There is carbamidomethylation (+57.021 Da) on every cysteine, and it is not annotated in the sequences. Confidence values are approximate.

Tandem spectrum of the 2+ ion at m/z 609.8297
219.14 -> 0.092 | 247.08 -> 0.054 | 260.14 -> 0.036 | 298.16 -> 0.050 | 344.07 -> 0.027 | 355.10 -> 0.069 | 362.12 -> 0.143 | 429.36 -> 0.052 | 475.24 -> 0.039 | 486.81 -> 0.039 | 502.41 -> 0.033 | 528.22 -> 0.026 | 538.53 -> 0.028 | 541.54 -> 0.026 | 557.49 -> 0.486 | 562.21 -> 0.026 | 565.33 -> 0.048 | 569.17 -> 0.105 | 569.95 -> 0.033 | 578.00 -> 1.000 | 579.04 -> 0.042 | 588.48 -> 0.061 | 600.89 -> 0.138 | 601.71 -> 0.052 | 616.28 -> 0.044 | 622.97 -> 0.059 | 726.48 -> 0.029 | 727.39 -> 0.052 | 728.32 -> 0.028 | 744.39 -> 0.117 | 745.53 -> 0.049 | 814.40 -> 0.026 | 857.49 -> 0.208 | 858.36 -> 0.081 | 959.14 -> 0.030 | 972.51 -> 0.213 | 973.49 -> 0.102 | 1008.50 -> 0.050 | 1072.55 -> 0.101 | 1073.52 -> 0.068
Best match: M[Oxidation]VDLQNNKIK, probability 99%
Modified residues: oxidation on M1
Calculated monoisotopic mass: 1217.6438 Da
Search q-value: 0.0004
From protein: Asporin (Aspn, Q99MQ4)
Organism: Mus musculus
Measured neutral mass: 1217.645 Da
Residues whose order the peaks leave open: M1-V2, N7-K8
Interpreted peaks:
- a2+, 219.14
- b2+, 247.08
- y2+, 260.14
- b3-H2O+, 344.07
- b3+, 362.12
- y7++, 429.36
- b4+, 475.24
- y8++, 486.81
- y4+, 502.41
- precursor-H2O++, 600.89
- y5+, 616.28
- y6-H2O+, 726.48
- y6-NH3+, 727.39
- y6-NH3+ 13C, 728.32
- y6+, 744.39
- y6+ 13C, 745.53
- b7-NH3+, 814.40
- y7+, 857.49
- y7+ 13C, 858.36
- y8+, 972.51
- y8+ 13C, 973.49
- b9+, 1072.55
- b9+ 13C, 1073.52

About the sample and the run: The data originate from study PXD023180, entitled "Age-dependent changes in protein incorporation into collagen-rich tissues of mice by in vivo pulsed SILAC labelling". In terms of species, the sample is from Mus musculus. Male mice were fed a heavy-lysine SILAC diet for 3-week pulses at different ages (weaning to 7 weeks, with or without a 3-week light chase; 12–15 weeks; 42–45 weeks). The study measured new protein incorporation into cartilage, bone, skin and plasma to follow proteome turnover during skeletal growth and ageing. Recorded for this sample: treatment: pulsed SILAC heavy lysine diet. Digestion protease: trypsin. Fragmentation technique: CID. Fragment m/z values are accurate only to about 0.5.